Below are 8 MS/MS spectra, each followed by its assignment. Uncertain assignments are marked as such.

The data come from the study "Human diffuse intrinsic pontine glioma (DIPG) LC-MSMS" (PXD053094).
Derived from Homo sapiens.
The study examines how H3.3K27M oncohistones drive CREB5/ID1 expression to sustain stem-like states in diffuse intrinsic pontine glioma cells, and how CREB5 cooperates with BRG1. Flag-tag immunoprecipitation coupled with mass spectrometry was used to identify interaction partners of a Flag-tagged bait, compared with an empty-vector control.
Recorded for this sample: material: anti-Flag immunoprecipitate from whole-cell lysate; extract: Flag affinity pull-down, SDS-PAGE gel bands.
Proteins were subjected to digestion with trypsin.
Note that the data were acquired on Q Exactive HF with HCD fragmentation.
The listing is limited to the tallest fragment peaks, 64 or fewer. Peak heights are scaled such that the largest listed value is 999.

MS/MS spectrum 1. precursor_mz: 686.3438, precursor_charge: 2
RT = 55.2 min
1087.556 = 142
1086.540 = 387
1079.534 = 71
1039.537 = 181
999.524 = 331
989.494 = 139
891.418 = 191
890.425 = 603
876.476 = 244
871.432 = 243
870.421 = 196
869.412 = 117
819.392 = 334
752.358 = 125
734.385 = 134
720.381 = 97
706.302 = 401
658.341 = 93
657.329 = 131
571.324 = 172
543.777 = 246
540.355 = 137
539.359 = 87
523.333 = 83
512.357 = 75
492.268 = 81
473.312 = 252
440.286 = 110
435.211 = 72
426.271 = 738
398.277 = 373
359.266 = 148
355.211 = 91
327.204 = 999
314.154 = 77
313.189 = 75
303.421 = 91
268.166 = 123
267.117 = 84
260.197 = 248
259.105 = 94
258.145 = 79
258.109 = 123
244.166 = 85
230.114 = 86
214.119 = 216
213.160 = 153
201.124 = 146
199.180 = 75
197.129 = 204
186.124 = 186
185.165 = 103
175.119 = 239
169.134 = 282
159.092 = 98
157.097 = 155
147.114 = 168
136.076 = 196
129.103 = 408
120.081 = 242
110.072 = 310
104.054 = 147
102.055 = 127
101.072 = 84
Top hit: VGEPVALSEEE(+57.02)R
Estimated probability: 0.25
Runners-up: VGEPVALSE(+57.02)EER, probability 0.25; VGEPVALSEE(+57.02)ER, probability 0.25
The doubt is over which residue is modified.
Fragment matches (first sequence): [(175.119, "y1 +R"), (706.302, "y5"), (819.392, "y6 +L"), (890.425, "y7 +A"), (989.494, "y8 +V"), (1086.540, "y9 +P"), (543.777, "y9++"), (157.097, "b2 +VG"), (129.103, "a2"), (258.145, "a3"), (268.166, "internal-PVA"), (102.055, "Imm-E")]

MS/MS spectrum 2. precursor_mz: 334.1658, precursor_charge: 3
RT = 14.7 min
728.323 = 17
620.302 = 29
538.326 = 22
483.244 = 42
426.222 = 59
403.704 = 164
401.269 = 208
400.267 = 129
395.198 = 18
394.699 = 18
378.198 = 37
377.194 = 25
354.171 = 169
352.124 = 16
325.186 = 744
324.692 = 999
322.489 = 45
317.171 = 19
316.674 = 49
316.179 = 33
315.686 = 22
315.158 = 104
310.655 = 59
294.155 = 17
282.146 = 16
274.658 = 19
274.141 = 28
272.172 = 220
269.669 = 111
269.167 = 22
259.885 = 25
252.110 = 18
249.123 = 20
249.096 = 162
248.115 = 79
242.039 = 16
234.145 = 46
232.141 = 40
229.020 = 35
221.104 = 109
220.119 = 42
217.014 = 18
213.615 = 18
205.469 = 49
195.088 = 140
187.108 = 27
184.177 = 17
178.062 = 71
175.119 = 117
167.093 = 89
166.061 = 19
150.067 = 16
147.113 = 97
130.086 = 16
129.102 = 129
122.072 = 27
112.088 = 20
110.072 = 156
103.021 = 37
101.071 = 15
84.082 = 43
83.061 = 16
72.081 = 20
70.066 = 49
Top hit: GHVSHGH(+57.02)GR
Estimated probability: 0.70
Fragment matches: [(175.119, "y1 +R"), (232.141, "y2 +G"), (426.222, "y3 +H(+57.02)"), (213.615, "y3++"), (483.244, "y4 +G"), (620.302, "y5 +H"), (310.655, "y5++"), (354.171, "y6++ +S"), (403.704, "y7++ +V"), (315.158, "y8+++ +H"), (195.088, "b2 +GH"), (294.155, "b3 +V"), (394.699, "y7-H2O++"), (167.093, "a2"), (72.081, "Imm-V"), (110.072, "Imm-H"), (112.088, "Imm-R-NH3"), (395.198, "y7-H2O++ iso1")]

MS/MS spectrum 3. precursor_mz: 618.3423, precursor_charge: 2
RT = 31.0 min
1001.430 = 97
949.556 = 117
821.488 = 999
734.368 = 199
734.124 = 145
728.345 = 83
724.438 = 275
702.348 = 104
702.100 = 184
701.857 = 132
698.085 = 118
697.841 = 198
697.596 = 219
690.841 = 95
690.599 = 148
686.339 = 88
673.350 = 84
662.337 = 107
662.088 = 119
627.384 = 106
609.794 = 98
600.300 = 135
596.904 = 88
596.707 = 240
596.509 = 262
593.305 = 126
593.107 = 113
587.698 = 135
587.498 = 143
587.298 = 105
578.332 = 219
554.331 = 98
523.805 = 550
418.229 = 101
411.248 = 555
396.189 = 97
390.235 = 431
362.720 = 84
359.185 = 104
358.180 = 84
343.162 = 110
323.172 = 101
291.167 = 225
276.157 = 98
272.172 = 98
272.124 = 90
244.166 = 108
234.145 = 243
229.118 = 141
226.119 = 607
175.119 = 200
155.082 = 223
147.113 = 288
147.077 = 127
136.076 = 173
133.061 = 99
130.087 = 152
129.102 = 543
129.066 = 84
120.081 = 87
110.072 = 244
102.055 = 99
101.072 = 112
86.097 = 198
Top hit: TSPGAPPPASKPK selected as M+1
Estimated probability: 0.99
Share of listed intensity explained: 41%; Backbone bonds with an ion: 8 of 12; Source protein: Iroquois-class homeodomain protein IRX-2 (IRX2, Q9BZI1)
Fragment matches: [(147.113, "y1 +K"), (244.166, "y2 +P"), (627.384, "y6"), (724.438, "y7 +P"), (362.720, "y7++"), (821.488, "y8 +P"), (411.248, "y8++"), (949.556, "y10 +GA"), (523.805, "y11++ +P"), (343.162, "b4"), (129.102, "y1-H2O"), (130.087, "y1-NH3"), (396.189, "b5-H2O"), (226.119, "internal-PGA"), (323.172, "internal-PGAP"), (578.332, "internal-PPPASK")]

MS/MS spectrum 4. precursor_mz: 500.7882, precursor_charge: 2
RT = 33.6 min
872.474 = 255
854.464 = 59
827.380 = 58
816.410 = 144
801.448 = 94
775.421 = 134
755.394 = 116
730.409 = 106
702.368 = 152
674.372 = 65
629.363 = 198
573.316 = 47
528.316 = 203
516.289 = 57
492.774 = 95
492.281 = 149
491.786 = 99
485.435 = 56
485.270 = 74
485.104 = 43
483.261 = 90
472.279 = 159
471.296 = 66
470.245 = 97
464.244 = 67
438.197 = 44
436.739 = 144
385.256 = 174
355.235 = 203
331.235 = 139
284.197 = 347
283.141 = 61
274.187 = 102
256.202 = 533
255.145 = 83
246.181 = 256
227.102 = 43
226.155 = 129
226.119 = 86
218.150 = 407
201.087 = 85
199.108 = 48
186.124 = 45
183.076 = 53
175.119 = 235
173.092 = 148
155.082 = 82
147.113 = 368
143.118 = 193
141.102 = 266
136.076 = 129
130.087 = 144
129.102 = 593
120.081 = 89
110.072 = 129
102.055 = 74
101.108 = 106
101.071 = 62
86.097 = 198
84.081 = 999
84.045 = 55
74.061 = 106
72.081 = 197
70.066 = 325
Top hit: KPTTTPEVK
Estimated probability: 0.99
Share of listed intensity explained: 43%; Backbone bonds with an ion: 6 of 8; Source protein: Microtubule-associated protein 1B (MAP1B, P46821)
Fragment matches: [(147.113, "y1 +K"), (246.181, "y2 +V"), (472.279, "y4 +PE"), (674.372, "y6 +TT"), (775.421, "y7 +T"), (872.474, "y8 +P"), (436.739, "y8++"), (226.155, "b2 +KP"), (755.394, "b7"), (854.464, "b8 +V"), (129.102, "y1-H2O"), (130.087, "y1-NH3"), (101.108, "a1"), (491.786, "precursor-H2O++"), (70.066, "Imm-P"), (72.081, "Imm-V"), (74.061, "Imm-T"), (84.045, "Imm-E-H2O"), (84.081, "Imm-K-NH3"), (102.055, "Imm-E")]

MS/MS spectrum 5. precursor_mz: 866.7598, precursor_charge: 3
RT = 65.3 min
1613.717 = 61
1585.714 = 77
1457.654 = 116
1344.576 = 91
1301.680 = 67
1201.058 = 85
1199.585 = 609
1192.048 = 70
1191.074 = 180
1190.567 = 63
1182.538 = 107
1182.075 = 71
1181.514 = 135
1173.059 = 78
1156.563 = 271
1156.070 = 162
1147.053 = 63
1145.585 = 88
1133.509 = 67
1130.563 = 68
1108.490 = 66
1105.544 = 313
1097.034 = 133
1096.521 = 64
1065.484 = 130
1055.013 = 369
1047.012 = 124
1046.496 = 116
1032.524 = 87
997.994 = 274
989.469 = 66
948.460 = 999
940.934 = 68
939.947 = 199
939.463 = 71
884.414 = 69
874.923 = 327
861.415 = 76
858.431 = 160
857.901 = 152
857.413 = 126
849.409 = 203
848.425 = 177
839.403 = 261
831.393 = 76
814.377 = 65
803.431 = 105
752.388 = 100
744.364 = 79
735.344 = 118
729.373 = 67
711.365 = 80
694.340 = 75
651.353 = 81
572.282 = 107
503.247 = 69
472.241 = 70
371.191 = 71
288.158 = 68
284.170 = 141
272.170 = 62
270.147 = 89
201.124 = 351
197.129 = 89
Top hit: SLSTTNVFAC(+71.04)SDRPTVIYSSNHK
Estimated probability: 0.90
Share of listed intensity explained: 69%; Backbone bonds with an ion: 16 of 22; Source protein: DNA damage-binding protein 1 (DDB1, Q16531)
Fragment matches: [(284.170, "y2 +HK"), (572.282, "y5 +SSN"), (735.344, "y6 +Y"), (848.425, "y7 +I"), (1145.585, "y10 +PTV"), (1301.680, "y11 +R"), (651.353, "y11++"), (752.388, "y13++ +SD"), (839.403, "y14++ +C(+71.04)"), (874.923, "y15++ +A"), (948.460, "y16++ +F"), (997.994, "y17++ +V"), (1055.013, "y18++ +N"), (1105.544, "y19++ +T"), (1156.070, "y20++ +T"), (1199.585, "y21++ +S"), (201.124, "b2 +SL"), (288.158, "b3 +S"), (1182.538, "b11"), (831.393, "y7-NH3"), (939.463, "y16-H2O++"), (939.947, "y16-NH3++"), (989.469, "y17-NH3++"), (1046.496, "y18-NH3++"), (1096.521, "y19-H2O++"), (1097.034, "y19-NH3++"), (1147.053, "y20-H2O++"), (1190.567, "y21-H2O++"), (1191.074, "y21-NH3++"), (270.147, "b3-H2O"), (371.191, "b4-H2O"), (472.241, "b5-H2O"), (1156.563, "y20++ iso1")]

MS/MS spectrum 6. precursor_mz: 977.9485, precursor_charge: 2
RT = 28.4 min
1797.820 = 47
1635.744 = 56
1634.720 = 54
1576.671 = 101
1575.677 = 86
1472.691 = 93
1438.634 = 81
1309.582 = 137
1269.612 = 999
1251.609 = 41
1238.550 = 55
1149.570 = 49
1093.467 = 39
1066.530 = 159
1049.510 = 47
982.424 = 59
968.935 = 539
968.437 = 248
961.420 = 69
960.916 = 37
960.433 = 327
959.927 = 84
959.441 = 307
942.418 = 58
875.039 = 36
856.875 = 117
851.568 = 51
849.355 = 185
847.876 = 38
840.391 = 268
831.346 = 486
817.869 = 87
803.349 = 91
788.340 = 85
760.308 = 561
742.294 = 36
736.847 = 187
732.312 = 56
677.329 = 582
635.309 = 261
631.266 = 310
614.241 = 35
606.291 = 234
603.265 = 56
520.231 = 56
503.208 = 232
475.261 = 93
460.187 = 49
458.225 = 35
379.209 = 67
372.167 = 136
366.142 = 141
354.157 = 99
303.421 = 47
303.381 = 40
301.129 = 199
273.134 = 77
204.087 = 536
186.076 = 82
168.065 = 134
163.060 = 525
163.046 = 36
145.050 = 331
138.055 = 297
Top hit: QLHHEAQQSEGEQNYR selected as M+1
Estimated probability: 0.80
Fragment matches: [(982.424, "y8"), (1238.550, "y10 +QQ"), (1309.582, "y11 +A"), (1438.634, "y12 +E"), (1575.677, "y13 +H"), (788.340, "y13++"), (856.875, "y14++ +H"), (379.209, "b3 +QLH"), (1093.467, "y9-NH3"), (847.876, "y14-H2O++"), (968.437, "precursor-H2O++"), (968.935, "precursor-NH3++"), (1576.671, "y13 iso1")]

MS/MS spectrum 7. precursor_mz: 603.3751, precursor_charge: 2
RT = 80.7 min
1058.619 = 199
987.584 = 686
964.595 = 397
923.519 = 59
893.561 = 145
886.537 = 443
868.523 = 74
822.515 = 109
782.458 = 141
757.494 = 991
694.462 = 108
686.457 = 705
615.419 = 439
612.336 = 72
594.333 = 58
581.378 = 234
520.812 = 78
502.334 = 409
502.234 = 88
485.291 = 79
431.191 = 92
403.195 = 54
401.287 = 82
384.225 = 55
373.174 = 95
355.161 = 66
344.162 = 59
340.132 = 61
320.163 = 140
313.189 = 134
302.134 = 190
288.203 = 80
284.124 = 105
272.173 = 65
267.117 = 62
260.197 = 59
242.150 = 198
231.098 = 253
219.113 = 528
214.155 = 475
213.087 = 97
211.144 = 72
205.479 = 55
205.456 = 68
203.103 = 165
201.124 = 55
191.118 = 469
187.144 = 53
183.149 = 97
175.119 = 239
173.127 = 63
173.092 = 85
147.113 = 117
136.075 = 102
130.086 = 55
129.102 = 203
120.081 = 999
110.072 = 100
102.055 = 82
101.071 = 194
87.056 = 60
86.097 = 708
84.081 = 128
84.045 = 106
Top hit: (+57.02)-ALAAQLPVLPR
Estimated probability: 0.65
Fragment matches: [(175.119, "y1 +R"), (272.173, "y2 +P"), (581.378, "y5 +PVL"), (694.462, "y6 +L"), (822.515, "y7 +Q"), (893.561, "y8 +A"), (964.595, "y9 +A"), (242.150, "b2 +(+57.02)-AL"), (313.189, "b3 +A"), (384.225, "b4 +A"), (101.071, "a1"), (214.155, "a2"), (84.045, "Imm-Q-NH3"), (86.097, "Imm-L/I")]

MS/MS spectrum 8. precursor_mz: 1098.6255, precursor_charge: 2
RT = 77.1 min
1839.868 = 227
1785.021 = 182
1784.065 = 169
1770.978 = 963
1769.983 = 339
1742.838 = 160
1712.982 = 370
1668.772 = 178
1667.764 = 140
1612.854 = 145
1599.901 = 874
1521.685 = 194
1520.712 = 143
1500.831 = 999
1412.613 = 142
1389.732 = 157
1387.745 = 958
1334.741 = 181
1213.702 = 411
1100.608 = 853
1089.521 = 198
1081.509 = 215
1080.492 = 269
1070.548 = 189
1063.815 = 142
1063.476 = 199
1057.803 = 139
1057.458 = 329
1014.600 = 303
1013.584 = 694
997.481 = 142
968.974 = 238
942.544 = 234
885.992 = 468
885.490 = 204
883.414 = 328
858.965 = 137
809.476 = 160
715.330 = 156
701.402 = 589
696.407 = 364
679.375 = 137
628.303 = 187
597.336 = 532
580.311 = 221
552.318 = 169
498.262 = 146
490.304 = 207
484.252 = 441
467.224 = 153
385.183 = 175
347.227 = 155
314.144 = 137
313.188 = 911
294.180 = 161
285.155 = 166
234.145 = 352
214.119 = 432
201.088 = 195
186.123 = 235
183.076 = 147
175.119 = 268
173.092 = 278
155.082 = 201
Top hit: VGQQAIVLC(+71.04)ISPSKPNPVFK
Estimated probability: 0.90
Share of listed intensity explained: 48%; Backbone bonds with an ion: 11 of 19; Source protein: Nuclear respiratory factor 1 (NRF1, Q16656)
Fragment matches: [(294.180, "y2 +FK"), (490.304, "y4 +PV"), (701.402, "y6 +PN"), (1013.584, "y9 +PSK"), (1100.608, "y10 +S"), (1213.702, "y11 +I"), (1387.745, "y12 +C(+71.04)"), (1500.831, "y13 +L"), (1599.901, "y14 +V"), (1712.982, "y15 +I"), (285.155, "b3 +VGQ"), (484.252, "b5 +QA"), (597.336, "b6 +I"), (696.407, "b7 +V"), (467.224, "b5-NH3"), (580.311, "b6-NH3"), (679.375, "b7-NH3"), (313.188, "internal-QAI"), (314.144, "internal-GQQ"), (385.183, "internal-GQQA")]